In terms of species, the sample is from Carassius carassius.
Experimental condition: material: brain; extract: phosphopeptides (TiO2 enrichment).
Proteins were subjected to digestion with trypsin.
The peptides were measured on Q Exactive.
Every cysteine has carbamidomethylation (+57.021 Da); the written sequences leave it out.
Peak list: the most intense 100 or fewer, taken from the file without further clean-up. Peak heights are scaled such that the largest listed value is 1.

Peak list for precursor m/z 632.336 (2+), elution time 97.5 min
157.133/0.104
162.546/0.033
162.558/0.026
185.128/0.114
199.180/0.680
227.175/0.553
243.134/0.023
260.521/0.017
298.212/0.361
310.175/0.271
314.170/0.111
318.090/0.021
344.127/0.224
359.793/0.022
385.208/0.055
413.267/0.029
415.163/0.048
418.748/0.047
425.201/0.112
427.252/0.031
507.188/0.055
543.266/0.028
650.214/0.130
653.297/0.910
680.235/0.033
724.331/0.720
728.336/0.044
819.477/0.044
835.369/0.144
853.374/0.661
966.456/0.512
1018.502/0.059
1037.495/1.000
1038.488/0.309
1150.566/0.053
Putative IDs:
* LLALEAPMDYK, probability 99%
Modified residues: none
Monoisotopic mass: 1262.6581 Da
Intensity explained: 88%
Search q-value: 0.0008
Precursor neutral mass: 1262.657 Da
Peak assignments:
mz,ion
157.13,int. LA-CO
185.13,int. LA
199.18,a2
227.18,b2
243.13,int. LE
298.21,b3
310.18,y2
314.17,int. ALE
344.13,int. PMD
385.21,int. ALEA
415.16,int. APMD
425.20,y3
427.25,int. LALE
507.19,int. PMDY
653.30,y5
724.33,y6
835.37,y7-H2O
853.37,y7
966.46,y8
1037.50,y9